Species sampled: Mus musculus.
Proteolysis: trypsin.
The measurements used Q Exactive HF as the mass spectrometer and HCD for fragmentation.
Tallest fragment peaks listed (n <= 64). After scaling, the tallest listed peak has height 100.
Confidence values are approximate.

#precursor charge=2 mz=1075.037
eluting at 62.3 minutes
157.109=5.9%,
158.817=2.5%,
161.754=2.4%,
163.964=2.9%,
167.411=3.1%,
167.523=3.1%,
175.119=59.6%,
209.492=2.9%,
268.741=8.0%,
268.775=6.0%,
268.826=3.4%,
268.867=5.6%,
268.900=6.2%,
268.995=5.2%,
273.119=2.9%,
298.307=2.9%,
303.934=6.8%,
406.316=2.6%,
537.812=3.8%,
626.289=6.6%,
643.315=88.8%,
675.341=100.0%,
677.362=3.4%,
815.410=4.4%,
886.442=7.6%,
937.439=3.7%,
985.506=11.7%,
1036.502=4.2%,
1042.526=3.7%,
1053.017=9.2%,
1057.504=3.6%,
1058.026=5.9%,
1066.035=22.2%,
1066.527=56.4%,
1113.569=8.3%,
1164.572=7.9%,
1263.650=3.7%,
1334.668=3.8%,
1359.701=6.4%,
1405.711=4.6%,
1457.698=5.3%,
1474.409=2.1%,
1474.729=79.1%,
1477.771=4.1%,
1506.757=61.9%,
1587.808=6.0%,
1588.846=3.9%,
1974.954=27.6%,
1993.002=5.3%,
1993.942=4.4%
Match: RGTGGVDTAAVGAVFDISNADR, confident, 99%
Mods: none
Theoretical neutral mass: 2148.0560 Da
Matched intensity: 84%
Cleavages seen: 12 of 21
Source protein: Creatine kinase M-type (Ckm, P07310)
Species: Mus musculus
Residues the ladder does not order: R1-D7, S18-D21
Ions assigned: y(1)-H2O 157.109, y(1) 175.119, y(2)-NH3 273.119, b(7)-NH3 626.289, b(7) 643.315, y(6) 675.341, b(9) 815.410, b(10) 886.442, y(8) 937.439, b(11) 985.506, y(9) 1036.502, b(12) 1042.526, precursor-H2O++ 1066.035, precursor-NH3++ 1066.527, b(13) 1113.569, y(11) 1164.572, y(13) 1334.668, b(15) 1359.701, y(14) 1405.711, b(16)-NH3 1457.698, b(16) 1474.729, y(15) 1506.757, b(17) 1587.808, b(21) 1974.954